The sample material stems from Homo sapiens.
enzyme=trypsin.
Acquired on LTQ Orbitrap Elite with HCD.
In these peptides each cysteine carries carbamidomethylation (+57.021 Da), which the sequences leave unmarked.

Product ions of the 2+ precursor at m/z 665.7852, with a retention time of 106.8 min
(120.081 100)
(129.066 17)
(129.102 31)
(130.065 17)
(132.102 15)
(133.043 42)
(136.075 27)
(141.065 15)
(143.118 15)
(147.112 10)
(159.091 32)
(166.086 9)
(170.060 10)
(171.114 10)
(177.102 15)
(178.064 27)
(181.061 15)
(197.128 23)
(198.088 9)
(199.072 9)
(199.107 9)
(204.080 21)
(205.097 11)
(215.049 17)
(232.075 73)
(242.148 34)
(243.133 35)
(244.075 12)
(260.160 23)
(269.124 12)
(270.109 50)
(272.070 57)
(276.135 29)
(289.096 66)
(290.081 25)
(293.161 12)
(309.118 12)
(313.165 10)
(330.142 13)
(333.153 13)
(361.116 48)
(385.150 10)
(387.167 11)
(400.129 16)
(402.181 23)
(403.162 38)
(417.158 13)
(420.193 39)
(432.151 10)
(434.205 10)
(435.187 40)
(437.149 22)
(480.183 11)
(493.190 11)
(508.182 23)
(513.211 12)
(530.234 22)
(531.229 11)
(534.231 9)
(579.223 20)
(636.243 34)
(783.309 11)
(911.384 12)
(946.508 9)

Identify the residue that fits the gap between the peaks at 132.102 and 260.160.
Difference 128.058, in line with glutamine (Q) (residue mass 128.059).

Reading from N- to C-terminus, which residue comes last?
Leucine or isoleucine (L/I)

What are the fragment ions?
132.102  y1 +I
260.160  y2 +Q
420.193  y3 +C
232.075  b2 +AC
361.116  b3 +E
508.182  b4 +F
579.223  b5 +A
636.243  b6 +G
783.309  b7 +F
911.384  b8 +Q
242.148  y2-18
243.133  y2-17
402.181  y3-18
403.162  y3-17
531.229  y4-17
204.080  a2
276.135  internal FAG
333.153  internal GFQ
417.158  internal QCQ
437.149  internal CEF
493.190  internal GFQC
120.081  Imm-F
133.043  Imm-C(cam)

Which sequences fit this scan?
ACEFAGFQCQI (99%)

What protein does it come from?
Talin-1 (TLN1, Q9Y490), residues 235 to 245.

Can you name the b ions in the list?
b2, b3, b4, b5, b6, b7 and b8.

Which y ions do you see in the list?
y1, y2 and y3.

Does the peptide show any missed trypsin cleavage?
No site was missed.